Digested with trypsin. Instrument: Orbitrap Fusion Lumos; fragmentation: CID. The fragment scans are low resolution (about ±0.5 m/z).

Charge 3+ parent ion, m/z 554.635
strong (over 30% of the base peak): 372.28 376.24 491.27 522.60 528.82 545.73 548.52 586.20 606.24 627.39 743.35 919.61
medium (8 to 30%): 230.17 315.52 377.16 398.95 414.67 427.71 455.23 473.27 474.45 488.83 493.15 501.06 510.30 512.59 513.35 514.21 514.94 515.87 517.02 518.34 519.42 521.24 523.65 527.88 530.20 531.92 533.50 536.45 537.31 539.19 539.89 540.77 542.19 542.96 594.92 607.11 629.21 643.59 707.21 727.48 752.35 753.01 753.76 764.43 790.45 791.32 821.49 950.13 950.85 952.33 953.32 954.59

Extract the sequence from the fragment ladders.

Since the precursor at m/z 554.635 has charge 3+, its neutral mass is 1660.883 Da.

With water plus a proton (19.018) as the starting point, the y ladder from the C-terminus reads:
y1 376.24: +357.22 = K(+229.16)
y2 491.27: +115.03 = D
y3 606.24: +114.97 = D
y4 743.35: +137.11 = H
The gap from the last y ion to the whole peptide (MH+) is 918.54, which corresponds to a stretch of undetermined residues

The b ladder begins at 1.007 (a proton) and is read from the N-terminus:
b ion 627.39: +626.38 = a stretch of undetermined residues
b ion 790.45: +163.06 = Y
b ion 919.61: +129.16 = E

Together the steps give <626.38>YEHDDK(tmt), with each open stretch written as its mass.

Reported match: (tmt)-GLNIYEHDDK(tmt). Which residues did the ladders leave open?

626.38 = (tmt)-GLNI (calculated 626.395)
The peptide's calculated mass is 1660.883 Da.

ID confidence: firm
Labelled peaks: 376.24 -> y1, 491.27 -> y2, 606.24 -> y3, 743.35 -> y4, 518.34 -> y6++, 627.39 -> b4, 790.45 -> b5, 919.61 -> b6, 528.82 -> b7++, 586.20 -> b8++, 473.27 -> y2-H2O, 372.28 -> a2, 548.52 -> precursor-H2O+++, 607.11 -> y3 M+1, 791.32 -> b5 M+1